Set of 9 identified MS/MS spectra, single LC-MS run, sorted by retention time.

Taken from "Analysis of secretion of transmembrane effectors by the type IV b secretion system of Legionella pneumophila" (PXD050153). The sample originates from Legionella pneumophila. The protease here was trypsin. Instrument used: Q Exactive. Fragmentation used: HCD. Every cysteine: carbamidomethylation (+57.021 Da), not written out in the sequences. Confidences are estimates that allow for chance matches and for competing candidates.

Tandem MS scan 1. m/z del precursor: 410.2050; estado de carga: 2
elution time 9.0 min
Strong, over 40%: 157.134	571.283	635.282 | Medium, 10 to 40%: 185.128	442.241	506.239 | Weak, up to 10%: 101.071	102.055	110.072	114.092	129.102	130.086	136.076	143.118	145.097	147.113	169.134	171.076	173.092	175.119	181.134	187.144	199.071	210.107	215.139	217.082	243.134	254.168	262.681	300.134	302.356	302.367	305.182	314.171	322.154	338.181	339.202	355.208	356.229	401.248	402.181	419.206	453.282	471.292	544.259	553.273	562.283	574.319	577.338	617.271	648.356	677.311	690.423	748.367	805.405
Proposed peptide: AIESPM[Oxidation]R - 99%
PTMs: oxidation on M6; Formula: C33H58N10O12S; Precursor error: -0.2 ppm; Share of listed intensity explained: 76%; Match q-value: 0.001; Order taken from the database: none
Fragment annotation: y1 (175.119) | y2 (322.154) | y3 (419.206) | y4 (506.239) | y5 (635.282) | y6 (748.367) | b2 (185.128) | b3 (314.171) | y3-CH4SO (355.208) | y3-NH3 (402.181) | y4-CH4SO (442.241) | y5-CH4SO (571.283) | y5-H2O (617.271) | a2 (157.134) | int(ES-H2O) (199.071) | int(IE-CO) (215.139) | int(ES) (217.082) | int(IE) (243.134) | imm(E) (102.055)

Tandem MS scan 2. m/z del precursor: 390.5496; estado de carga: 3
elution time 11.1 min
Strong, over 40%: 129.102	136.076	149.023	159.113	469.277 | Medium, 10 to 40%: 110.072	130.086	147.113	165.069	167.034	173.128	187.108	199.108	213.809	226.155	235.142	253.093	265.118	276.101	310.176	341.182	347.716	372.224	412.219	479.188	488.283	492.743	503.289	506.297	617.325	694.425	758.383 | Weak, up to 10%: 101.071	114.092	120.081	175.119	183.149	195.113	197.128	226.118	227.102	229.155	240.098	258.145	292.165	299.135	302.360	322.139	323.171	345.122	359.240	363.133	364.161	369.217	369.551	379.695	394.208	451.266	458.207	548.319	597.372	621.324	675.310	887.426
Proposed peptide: M[Oxidation]QSLPKPPQK - 99%
PTMs: oxidation on M1; Formula: C51H88N14O15S; Precursor error: -0.4 ppm; Share of listed intensity explained: 40%; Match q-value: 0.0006; Order taken from the database: M1-Q2, P8-Q9
Fragment annotation: y1 (147.113) | y3 (372.224) | y4 (469.277) | y4(2+) (235.142) | y5 (597.372) | y6 (694.425) | y6(2+) (347.716) | b2 (276.101) | b3 (363.133) | y1-H2O (129.102) | y1-NH3 (130.086) | y2-NH3 (258.145) | y4-H2O (451.266) | y9-NH3(2+) (503.289) | b3-CH4SO (299.135) | b3-H2O (345.122) | b4-CH4SO (412.219) | b4-H2O (458.207) | precursor-CH4SO(3+) (369.217) | int(PPQ) (323.171) | int(PKPPQ) (548.319) | imm(Q) (101.071) | precursor-CH4SO(3+) 13C (369.551)

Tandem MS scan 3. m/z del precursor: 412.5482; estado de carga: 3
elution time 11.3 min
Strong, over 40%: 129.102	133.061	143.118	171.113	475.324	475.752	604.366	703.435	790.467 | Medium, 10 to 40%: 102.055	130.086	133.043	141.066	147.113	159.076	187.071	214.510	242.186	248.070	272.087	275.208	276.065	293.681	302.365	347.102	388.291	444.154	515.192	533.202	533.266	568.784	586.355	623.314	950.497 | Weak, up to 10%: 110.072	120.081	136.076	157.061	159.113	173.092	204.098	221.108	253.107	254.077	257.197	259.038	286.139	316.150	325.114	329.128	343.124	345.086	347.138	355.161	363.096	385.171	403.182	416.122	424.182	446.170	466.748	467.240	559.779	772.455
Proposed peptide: VADCSVESLKK - 99%
PTMs: only the fixed ones; Formula: C51H90N14O19S; Precursor error: +0.0 ppm; Share of listed intensity explained: 81%; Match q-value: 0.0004; Order taken from the database: none
Fragment annotation: y1 (147.113) | y2 (275.208) | y3 (388.291) | y4 (475.324) | y5 (604.366) | y6 (703.435) | y7 (790.467) | y8 (950.497) | y8(2+) (475.752) | y9(2+) (533.266) | y10(2+) (568.784) | b2 (171.113) | b3 (286.139) | b4 (446.170) | b5 (533.202) | y1-H2O (129.102) | y1-NH3 (130.086) | y2-H2O (257.197) | y5-H2O (586.355) | y5-H2O(2+) (293.681) | y7-H2O (772.455) | y8-H2O(2+) (466.748) | y8-NH3(2+) (467.240) | y10-H2O(2+) (559.779) | b5-H2O (515.192) | a2 (143.118) | int(AD-CO) (159.076) | int(AD) (187.071) | int(LK) (242.186) | int(CS) (248.070) | int(DC) (276.065) | int(SVE) (316.150) | int(CSV-H2O) (329.128) | int(DCS-H2O) (345.086) | int(ADC) (347.102) | int(CSV) (347.138) | int(DCS) (363.096) | int(SVES) (403.182) | imm(E) (102.055) | imm(C(cam)) (133.043)

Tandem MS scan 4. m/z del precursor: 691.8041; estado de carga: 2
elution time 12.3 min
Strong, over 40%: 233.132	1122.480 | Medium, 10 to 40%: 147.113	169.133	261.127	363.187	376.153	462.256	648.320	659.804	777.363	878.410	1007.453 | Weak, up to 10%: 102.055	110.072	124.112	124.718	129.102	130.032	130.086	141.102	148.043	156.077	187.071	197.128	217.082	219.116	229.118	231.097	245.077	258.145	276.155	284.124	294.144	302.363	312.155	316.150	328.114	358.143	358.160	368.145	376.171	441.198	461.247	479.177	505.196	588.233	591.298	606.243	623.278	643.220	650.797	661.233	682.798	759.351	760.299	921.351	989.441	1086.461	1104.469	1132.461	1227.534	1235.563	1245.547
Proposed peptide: M[Oxidation]LDETEGEVSEK - 99%
PTMs: oxidation on M1; Formula: C55H91N13O26S; Precursor error: +1.3 ppm; Share of listed intensity explained: 83%; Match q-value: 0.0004; Order taken from the database: none
Fragment annotation: y1 (147.113) | y2 (276.155) | y3 (363.187) | y4 (462.256) | y5 (591.298) | y6 (648.320) | y7 (777.363) | y8 (878.410) | y9 (1007.453) | y10 (1122.480) | y11 (1235.563) | b2 (261.127) | b3 (376.153) | b4 (505.196) | b5 (606.243) | b8 (921.351) | y1-H2O (129.102) | y1-NH3 (130.086) | y2-H2O (258.145) | y6-NH3(2+) (316.150) | y7-H2O (759.351) | y9-H2O (989.441) | y10-H2O (1104.469) | b2-CH4SO (197.128) | b3-CH4SO (312.155) | b3-H2O (358.143) | b4-CH4SO (441.198) | b5-H2O (588.233) | a2 (233.132) | precursor-CH4SO(2+) (659.804) | precursor-H2O(2+) (682.798) | int(EG) (187.071) | int(SE) (217.082) | int(LD) (229.118) | int(ET) (231.097) | int(DE) (245.077) | int(LDE) (358.160) | imm(E) (102.055)

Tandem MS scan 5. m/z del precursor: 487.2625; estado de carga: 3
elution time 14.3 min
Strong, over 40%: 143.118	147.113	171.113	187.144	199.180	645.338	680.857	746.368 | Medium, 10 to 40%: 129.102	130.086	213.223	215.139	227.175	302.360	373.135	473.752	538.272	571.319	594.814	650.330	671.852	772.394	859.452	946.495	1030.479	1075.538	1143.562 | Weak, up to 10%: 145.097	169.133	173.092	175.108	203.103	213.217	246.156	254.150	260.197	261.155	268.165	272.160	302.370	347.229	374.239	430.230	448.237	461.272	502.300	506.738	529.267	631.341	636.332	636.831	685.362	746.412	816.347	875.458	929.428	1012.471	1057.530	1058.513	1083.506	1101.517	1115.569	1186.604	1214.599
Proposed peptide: VATLEAERENSIK - 99%
PTMs: none; Formula: C61H106N18O23; Precursor error: -1.5 ppm; Share of listed intensity explained: 64%; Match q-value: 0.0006; Order taken from the database: R8-E9
Fragment annotation: y1 (147.113) | y2 (260.197) | y3 (347.229) | y4 (461.272) | y6 (746.412) | y7 (875.458) | y8 (946.495) | y8(2+) (473.752) | y9 (1075.538) | y9(2+) (538.272) | y10(2+) (594.814) | y11(2+) (645.338) | y12(2+) (680.857) | b2 (171.113) | b3 (272.160) | y1-H2O (129.102) | y1-NH3 (130.086) | y9-H2O (1057.530) | y9-NH3 (1058.513) | y9-H2O(2+) (529.267) | y11-H2O(2+) (636.332) | y11-NH3(2+) (636.831) | y12-H2O(2+) (671.852) | b3-H2O (254.150) | a2 (143.118) | int(AT-CO) (145.097) | int(AT) (173.092) | int(TL-CO) (187.144) | int(TL) (215.139)
Another precursor seems to contribute: IIDEQLNK (2+, m/z 486.77): b2 (227.175) | y2 (261.155) | y3 (374.239) | y4 (502.300) | y5 (631.341) | y6 (746.368) | y7 (859.452)

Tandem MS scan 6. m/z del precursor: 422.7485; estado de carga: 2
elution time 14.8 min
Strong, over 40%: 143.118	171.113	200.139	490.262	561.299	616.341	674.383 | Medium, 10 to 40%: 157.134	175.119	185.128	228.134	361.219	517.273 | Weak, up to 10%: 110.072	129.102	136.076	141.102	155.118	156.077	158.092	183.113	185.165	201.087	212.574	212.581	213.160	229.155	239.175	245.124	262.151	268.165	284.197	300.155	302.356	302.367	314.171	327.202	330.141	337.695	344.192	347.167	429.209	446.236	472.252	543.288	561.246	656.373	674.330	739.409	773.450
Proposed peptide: AVIAEVSR - 99%
PTMs: none; Formula: C36H65N11O12; Precursor error: +1.2 ppm; Share of listed intensity explained: 66%; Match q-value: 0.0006; Order taken from the database: none
Fragment annotation: y1 (175.119) | y2 (262.151) | y3 (361.219) | y4 (490.262) | y5 (561.299) | y6 (674.383) | y6(2+) (337.695) | y7 (773.450) | b2 (171.113) | b3 (284.197) | y1-NH3 (158.092) | y2-NH3 (245.124) | y3-NH3 (344.192) | y4-H2O (472.252) | y5-H2O (543.288) | y6-H2O (656.373) | a2 (143.118) | int(IA-CO) (157.134) | int(IA) (185.128) | int(VI-CO) (185.165) | int(AE) (201.087) | int(VI) (213.160) | int(AEV) (300.155) | int(IAE) (314.171)

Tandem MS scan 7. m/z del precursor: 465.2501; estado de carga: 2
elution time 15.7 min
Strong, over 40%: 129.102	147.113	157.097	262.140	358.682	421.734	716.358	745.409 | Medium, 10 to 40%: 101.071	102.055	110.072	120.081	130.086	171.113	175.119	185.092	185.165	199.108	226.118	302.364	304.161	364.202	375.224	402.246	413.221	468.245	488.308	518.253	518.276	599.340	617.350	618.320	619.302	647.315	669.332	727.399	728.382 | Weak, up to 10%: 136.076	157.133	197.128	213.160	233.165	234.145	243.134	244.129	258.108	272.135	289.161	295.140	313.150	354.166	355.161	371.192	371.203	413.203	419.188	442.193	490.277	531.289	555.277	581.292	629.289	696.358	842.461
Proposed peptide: SPQELIDK - 99%
PTMs: none; Formula: C40H68N10O15; Precursor error: -1.0 ppm; Share of listed intensity explained: 59%; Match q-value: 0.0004; Order taken from the database: none
Fragment annotation: y1 (147.113) | y2 (262.140) | y3 (375.224) | y4 (488.308) | y5 (617.350) | y6 (745.409) | y7 (842.461) | y7(2+) (421.734) | b2 (185.092) | b3 (313.150) | b4 (442.193) | b5 (555.277) | y1-H2O (129.102) | y1-NH3 (130.086) | y2-H2O (244.129) | y5-H2O (599.340) | y6-H2O (727.399) | y6-NH3 (728.382) | y6-H2O(2+) (364.202) | y7-NH3(2+) (413.221) | b3-H2O (295.140) | a2 (157.097) | int(PQ) (226.118) | int(EL) (243.134) | int(QE) (258.108) | int(PQE) (355.161) | int(QEL) (371.192) | int(PQEL) (468.245) | int(PQELID) (696.358) | imm(Q) (101.071) | imm(E) (102.055)

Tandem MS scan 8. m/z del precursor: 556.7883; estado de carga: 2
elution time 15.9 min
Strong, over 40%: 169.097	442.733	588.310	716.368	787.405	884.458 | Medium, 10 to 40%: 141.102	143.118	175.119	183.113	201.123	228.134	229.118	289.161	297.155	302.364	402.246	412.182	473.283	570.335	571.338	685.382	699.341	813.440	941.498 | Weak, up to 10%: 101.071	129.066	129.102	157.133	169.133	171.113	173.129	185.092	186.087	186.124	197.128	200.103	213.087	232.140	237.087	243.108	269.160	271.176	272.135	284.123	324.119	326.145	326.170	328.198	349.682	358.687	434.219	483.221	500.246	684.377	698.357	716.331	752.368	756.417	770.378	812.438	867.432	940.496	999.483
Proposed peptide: IDPAQDAINR - 99%
PTMs: none; Formula: C46H77N15O17; Precursor error: -0.1 ppm; Share of listed intensity explained: 74%; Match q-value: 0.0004; Order taken from the database: none
Fragment annotation: y1 (175.119) | y2 (289.161) | y3 (402.246) | y4 (473.283) | y5 (588.310) | y6 (716.368) | y6(2+) (358.687) | y7 (787.405) | y8 (884.458) | y8(2+) (442.733) | y9 (999.483) | y9(2+) (500.246) | b2 (229.118) | b3 (326.170) | y2-NH3 (272.135) | y6-H2O (698.357) | y6-NH3 (699.341) | y6-H2O(2+) (349.682) | y7-NH3 (770.378) | y8-NH3 (867.432) | y8-NH3(2+) (434.219) | a2 (201.123) | int(PA-CO) (141.102) | int(PA) (169.097) | int(DP-CO) (185.092) | int(AQ) (200.103) | int(DP) (213.087) | int(DPA) (284.123) | int(PAQ) (297.155) | int(DPAQ) (412.182) | int(PAQDA) (483.221) | imm(Q) (101.071)
Another precursor seems to contribute: GLGAGANPQIGR (2+, m/z 555.80): b2 (171.113) | b3 (228.134) | y2 (232.140) | y5 (570.335) | y6 (684.377) | y8 (812.438) | y10 (940.496)

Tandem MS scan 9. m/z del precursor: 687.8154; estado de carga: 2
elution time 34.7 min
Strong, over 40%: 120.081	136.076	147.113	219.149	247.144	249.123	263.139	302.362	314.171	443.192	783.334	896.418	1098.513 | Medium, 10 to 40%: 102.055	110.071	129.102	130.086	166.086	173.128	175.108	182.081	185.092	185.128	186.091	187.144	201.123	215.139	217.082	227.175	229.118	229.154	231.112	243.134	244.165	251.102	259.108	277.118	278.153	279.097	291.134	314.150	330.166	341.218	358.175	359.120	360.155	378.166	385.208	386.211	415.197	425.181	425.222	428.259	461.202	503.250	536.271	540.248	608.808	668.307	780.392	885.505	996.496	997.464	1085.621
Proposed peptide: EFTTLDQDFMK - 99%
PTMs: none; Formula: C61H91N13O21S; Precursor error: -0.8 ppm; Share of listed intensity explained: 43%; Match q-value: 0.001; Order taken from the database: E1-F2
Fragment annotation: y1 (147.113) | y2 (278.153) | y3 (425.222) | y4 (540.248) | y5 (668.307) | y6 (783.334) | y7 (896.418) | y8 (997.464) | y9 (1098.513) | b2 (277.118) | b3 (378.166) | y1-H2O (129.102) | y1-NH3 (130.086) | b2-H2O (259.108) | b3-H2O (360.155) | b4-H2O (461.202) | a1 (102.055) | a2 (249.123) | int(TLD) (330.166) | int(DQD) (359.120) | imm(F) (120.081)